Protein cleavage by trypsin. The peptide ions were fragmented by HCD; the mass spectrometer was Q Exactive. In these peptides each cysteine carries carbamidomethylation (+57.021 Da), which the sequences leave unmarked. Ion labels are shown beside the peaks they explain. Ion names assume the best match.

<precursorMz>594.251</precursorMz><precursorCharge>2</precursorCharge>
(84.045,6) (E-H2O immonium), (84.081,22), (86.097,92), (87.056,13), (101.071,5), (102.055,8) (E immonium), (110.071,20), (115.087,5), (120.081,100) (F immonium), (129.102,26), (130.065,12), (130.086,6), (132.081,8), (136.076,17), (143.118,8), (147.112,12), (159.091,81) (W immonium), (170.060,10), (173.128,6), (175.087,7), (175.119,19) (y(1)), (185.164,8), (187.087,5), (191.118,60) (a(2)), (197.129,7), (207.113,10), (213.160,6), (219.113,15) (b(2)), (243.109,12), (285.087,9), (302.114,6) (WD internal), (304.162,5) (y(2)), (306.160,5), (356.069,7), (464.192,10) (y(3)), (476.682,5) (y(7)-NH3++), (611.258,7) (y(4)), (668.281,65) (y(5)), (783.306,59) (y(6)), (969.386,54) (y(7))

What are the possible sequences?
AFWDGFCER (confidence 0.99)

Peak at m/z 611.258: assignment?
m/z: 611.258 | Ion: y(4) | Description: the last 4 residues (FCER), charge 1+

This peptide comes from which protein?
SEC-C domain-containing protein (HMP0721_1589, E6MI56, Pseudoramibacter alactolyticus), residues 23 to 31.

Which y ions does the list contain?
y1, y2, y3, y4, y5, y6 and y7.